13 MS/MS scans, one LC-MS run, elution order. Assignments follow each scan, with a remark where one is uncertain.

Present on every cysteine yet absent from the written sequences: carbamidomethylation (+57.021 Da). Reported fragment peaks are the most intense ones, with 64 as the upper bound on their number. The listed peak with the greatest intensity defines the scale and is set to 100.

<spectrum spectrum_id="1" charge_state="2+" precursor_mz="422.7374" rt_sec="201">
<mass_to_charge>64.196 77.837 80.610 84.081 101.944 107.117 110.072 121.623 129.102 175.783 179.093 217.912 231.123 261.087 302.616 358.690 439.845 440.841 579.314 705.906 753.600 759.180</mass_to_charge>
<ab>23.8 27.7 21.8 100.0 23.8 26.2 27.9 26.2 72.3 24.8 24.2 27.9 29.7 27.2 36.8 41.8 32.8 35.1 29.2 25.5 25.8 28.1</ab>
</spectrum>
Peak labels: immonium K-NH3 at 84.081; immonium H at 110.072; y1-H2O+ at 129.102; y6++ at 358.690; y5+ at 579.314
Hits: {"KHFPSTK": "very likely"}

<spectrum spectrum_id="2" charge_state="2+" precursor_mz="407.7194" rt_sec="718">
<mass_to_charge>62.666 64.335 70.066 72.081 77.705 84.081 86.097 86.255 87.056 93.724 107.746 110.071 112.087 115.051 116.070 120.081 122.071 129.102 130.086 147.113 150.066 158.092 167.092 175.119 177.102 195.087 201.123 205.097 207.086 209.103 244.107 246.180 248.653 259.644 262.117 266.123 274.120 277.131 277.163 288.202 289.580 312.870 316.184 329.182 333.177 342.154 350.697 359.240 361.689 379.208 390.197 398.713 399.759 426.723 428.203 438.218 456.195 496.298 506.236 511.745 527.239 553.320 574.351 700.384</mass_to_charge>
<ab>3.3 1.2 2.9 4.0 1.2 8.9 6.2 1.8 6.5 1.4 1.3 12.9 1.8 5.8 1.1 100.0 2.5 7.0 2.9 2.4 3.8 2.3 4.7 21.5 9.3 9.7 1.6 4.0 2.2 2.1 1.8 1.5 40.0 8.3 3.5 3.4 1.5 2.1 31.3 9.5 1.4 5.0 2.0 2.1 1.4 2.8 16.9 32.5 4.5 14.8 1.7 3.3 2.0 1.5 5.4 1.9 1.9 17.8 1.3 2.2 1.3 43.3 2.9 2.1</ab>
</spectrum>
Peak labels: immonium L/I at 86.097; a2+ at 87.056; immonium H at 110.071; immonium R-NH3 at 112.087; b2+ at 115.051; immonium F at 120.081; y1-NH3+ at 158.092; internal GH-CO at 167.092; y1+ at 175.119; internal GF-CO at 177.102; internal GH at 195.087; internal GF at 205.097; internal HA at 209.103; b3-H2O+ at 244.107; y4++ at 248.653; b3+ at 262.117; internal GHA at 266.123; y5++ at 277.163; y2+ at 288.202; internal FGH at 342.154; y6++ at 350.697; y3+ at 359.240; y7++ at 379.208; precursor-H2O++ at 398.713; a5+ at 428.203; b5+ at 456.195; y4+ at 496.298; b6+ at 527.239; y5+ at 553.320; y6+ at 700.384
Hits: {"GGFGHALR": "near certain"}

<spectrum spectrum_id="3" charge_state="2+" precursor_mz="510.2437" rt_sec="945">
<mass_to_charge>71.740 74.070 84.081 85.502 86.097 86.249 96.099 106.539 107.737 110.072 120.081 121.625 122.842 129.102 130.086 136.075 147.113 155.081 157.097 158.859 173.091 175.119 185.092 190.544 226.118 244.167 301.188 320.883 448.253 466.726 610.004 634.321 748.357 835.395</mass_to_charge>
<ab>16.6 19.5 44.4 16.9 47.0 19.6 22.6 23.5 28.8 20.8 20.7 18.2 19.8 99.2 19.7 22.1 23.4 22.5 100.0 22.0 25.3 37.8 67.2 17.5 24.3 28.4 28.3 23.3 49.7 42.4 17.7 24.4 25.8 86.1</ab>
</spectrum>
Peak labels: immonium K-NH3 at 84.081; immonium F at 120.081; y1-H2O+ at 129.102; y1-NH3+ at 130.086; y1+ at 147.113; internal GP at 155.081; a2+ at 157.097; b2+ at 185.092; y2+ at 244.167; y3+ at 301.188; y4+ at 448.253; y9++ at 466.726; y6+ at 634.321; y7+ at 748.357; y8+ at 835.395
Hits: {"SPSNADFGPK": "near certain"}

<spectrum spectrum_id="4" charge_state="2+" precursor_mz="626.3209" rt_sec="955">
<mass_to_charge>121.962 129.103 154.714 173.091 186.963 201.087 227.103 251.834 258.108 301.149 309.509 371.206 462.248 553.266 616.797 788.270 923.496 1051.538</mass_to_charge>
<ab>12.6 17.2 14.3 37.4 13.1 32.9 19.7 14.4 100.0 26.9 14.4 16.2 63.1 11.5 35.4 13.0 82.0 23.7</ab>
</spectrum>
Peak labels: y1-H2O+ at 129.103; a2+ at 173.091; b2+ at 201.087; internal PE at 227.103; b3+ at 258.108; y3+ at 371.206; y8++ at 462.248; b11++ at 553.266; y8+ at 923.496; y10+ at 1051.538
Hits: {"AEGAPENLVSHK": "very likely"}

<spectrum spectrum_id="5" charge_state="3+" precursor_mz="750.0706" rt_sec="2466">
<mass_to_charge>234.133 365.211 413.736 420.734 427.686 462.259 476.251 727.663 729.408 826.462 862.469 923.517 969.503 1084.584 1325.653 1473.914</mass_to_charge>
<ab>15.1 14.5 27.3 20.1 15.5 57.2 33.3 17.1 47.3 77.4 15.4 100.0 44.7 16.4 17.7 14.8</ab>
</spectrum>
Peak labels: y7++ at 365.211; y8++ at 413.736; y9++ at 462.259; b9-H2O++ at 476.251; y7+ at 729.408; y8+ at 826.462; y9+ at 923.517; b9+ at 969.503; b12+ at 1325.653
Hits: {"QSRLPTASQIENPPPPLSSTK": "toss-up"}

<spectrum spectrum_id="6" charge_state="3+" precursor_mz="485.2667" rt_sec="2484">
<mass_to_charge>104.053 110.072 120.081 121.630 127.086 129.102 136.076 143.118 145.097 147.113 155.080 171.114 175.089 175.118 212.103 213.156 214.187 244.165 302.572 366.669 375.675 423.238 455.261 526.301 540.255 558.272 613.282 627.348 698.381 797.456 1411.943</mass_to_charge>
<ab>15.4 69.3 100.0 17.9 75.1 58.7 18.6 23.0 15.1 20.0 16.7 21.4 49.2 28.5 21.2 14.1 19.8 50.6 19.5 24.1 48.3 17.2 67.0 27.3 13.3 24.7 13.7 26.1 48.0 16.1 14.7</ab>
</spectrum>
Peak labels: immonium M at 104.053; y1-H2O+ at 129.102; y1+ at 147.113; a2+ at 175.089; y2+ at 244.165; y4+ at 455.261; y5+ at 526.301; b7-H2O+ at 540.255; b7+ at 558.272; y6+ at 627.348; y7+ at 698.381; y8+ at 797.456
Hits: {"AMGGAGLVVATAPNPK": "near certain"}

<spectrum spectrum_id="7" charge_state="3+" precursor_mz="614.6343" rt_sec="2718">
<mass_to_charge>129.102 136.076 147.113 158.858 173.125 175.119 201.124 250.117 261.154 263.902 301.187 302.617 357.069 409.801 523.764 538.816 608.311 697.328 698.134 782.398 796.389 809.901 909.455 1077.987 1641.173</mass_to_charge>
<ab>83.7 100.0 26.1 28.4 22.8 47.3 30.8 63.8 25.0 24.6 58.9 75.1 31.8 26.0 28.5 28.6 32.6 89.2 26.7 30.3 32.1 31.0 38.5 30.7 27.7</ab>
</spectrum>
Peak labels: immonium Y at 136.076; y1+ at 175.119; b8++ at 523.764; y6+ at 697.328; y13++ at 782.398; y7+ at 796.389; b7+ at 909.455
Hits: {"YDVDRFIHVSSYNAR": "very likely"}

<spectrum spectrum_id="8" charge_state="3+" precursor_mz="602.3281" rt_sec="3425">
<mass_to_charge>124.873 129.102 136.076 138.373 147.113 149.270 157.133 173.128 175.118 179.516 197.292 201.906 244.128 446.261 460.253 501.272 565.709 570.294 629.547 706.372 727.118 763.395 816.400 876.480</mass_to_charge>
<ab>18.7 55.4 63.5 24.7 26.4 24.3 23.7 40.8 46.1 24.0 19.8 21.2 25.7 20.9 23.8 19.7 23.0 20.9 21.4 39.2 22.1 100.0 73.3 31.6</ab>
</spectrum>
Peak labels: y1-H2O+ at 129.102; immonium Y at 136.076; y1+ at 147.113; a2+ at 173.128; internal DK at 244.128; y4+ at 446.261; b5+ at 501.272; b6-H2O+ at 570.294; y6+ at 706.372; y7+ at 763.395; b8+ at 816.400; y8+ at 876.480
Hits: {"SLDKGSVELLGPYGLEK": "very likely"}

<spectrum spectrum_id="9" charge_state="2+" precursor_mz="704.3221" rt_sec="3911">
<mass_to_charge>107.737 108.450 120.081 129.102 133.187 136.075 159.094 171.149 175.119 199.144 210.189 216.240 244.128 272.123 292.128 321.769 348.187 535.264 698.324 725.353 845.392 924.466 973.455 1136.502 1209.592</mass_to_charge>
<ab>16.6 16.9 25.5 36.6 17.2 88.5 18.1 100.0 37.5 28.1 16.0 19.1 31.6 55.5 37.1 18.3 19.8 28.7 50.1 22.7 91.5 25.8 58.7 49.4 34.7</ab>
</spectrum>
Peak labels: immonium F at 120.081; immonium Y at 136.075; y1+ at 175.119; a3+ at 244.128; b3+ at 272.123; internal YQ at 292.128; y4+ at 535.264; y5+ at 698.324; y6+ at 845.392; y7+ at 973.455; y8+ at 1136.502
Hits: {"DGVYQFYSLCR": "near certain"}

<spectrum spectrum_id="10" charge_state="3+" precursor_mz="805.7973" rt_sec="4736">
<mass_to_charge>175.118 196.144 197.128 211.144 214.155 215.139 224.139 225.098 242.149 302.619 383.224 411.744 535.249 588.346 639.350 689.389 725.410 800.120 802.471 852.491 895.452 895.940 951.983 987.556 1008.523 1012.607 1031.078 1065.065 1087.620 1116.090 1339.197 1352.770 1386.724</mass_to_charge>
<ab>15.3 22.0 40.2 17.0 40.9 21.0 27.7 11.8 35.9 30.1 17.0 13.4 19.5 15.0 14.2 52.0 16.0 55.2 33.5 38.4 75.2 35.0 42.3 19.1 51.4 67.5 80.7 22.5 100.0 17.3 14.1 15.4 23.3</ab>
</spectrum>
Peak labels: y1+ at 175.118; internal TI-H2O at 197.128; internal PL at 211.144; a2+ at 214.155; internal TI at 215.139; b2-H2O+ at 224.139; b2+ at 242.149; internal PPPGAD at 535.249; y5+ at 588.346; y6+ at 689.389; y14++ at 725.410; precursor-NH3+++ at 800.120; y7+ at 802.471; b8-NH3+ at 852.491; y19++ at 987.556; y9+ at 1012.607; y20++ at 1031.078; y21++ at 1087.620; y13+ at 1352.770; b14-NH3+ at 1386.724
Hits: {"QLLSGTIRPPPGADPLLTVLNSR": "very likely"}

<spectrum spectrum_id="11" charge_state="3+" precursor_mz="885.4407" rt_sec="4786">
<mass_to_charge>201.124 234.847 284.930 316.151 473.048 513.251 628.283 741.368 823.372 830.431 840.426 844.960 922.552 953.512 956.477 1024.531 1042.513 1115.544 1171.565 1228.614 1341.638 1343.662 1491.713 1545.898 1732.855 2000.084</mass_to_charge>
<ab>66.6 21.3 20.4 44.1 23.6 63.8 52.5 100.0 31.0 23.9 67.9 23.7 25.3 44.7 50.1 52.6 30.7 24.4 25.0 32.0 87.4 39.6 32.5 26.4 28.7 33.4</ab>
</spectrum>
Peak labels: internal IDS at 316.151; y5+ at 513.251; y6+ at 628.283; y7+ at 741.368; y8+ at 840.426; y9+ at 953.512; y13+ at 1343.662; y16+ at 1732.855
Hits: {"IGTSSIYTVNQFDGFALVIDSHGGR": "very likely"}

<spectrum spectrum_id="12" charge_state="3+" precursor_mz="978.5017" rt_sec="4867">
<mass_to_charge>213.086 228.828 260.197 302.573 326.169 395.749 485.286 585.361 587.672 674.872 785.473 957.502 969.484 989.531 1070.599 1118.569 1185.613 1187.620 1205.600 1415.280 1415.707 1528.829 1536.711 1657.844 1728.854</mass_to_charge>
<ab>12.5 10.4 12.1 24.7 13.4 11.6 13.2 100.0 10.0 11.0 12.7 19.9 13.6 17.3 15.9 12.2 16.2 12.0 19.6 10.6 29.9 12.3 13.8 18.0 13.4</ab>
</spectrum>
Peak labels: internal PD at 213.086; y2+ at 260.197; internal IPD at 326.169; b4+ at 485.286; y5+ at 585.361; y7+ at 785.473; b8+ at 957.502; y9+ at 989.531; b9+ at 1070.599; y10+ at 1118.569; b10+ at 1185.613; y11-H2O+ at 1187.620; y11+ at 1205.600; b12+ at 1415.707; b13+ at 1528.829; b14+ at 1657.844; b15+ at 1728.854
Hits: {"TLNRPFLDLDTELEASEGM[+15.9949]SIPDIIK": "near certain"}

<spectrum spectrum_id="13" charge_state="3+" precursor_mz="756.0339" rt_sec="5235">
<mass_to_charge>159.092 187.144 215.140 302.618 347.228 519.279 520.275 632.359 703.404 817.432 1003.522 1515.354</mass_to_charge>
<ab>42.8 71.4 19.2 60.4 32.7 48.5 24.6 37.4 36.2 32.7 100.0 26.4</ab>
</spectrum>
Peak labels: immonium W at 159.092; a2+ at 187.144; b2+ at 215.140; y3+ at 347.228; y5+ at 519.279; y6+ at 632.359; y7+ at 703.404; y8+ at 817.432; y9+ at 1003.522
Hits: {"TIDEDAYDNILWNALGDSLK": "very likely"}

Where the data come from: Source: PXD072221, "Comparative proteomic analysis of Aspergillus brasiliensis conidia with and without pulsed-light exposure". Organism(s): Aspergillus brasiliensis CBS 101740. Experimental condition: strain: CBS 101740; material: conidia; treatment: pulsed light; dose: 1.24 J/cm2. The enzyme used for digestion was trypsin. Run on Q Exactive HF.